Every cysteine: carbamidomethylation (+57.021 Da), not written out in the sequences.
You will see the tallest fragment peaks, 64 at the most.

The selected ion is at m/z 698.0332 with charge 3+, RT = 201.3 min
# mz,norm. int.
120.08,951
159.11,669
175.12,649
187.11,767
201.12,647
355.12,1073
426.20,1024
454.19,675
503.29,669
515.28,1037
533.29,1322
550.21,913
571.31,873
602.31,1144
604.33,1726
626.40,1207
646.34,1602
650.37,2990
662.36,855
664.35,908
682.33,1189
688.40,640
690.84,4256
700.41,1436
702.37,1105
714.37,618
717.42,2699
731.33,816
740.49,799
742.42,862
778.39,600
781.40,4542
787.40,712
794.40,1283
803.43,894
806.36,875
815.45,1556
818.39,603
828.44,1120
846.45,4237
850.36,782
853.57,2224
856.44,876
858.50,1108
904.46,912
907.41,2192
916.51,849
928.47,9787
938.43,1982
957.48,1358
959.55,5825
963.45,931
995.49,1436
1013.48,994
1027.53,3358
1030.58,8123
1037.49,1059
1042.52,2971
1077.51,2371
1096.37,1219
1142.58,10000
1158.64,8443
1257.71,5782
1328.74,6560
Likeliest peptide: VSVDSFEAVQALELAEKEK
Est. probability: 99%
Formula: C92H150N22O33 | Monoisotopic mass: 2091.0736 Da | Order not shown by the fragments: V1-S2, V3-E7, E16-K19
Peak identities: 533.29 = y4 | 604.33 = y5 | 717.42 = y6 | 846.45 = y7 | 959.55 = y8 | 1030.58 = y9 | 1158.64 = y10 | 1257.71 = y11 | 1328.74 = y12 | 187.11 = b2 | 515.28 = y4-18 | 828.44 = y7-18 | 571.31 = y10-17^2 | 159.11 = a2 | 120.08 = imm. F

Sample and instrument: Organisms in this study: Homo sapiens and Toxoplasma gondii RH. Digestion was done with trypsin. The measurements were made on Q Exactive HF.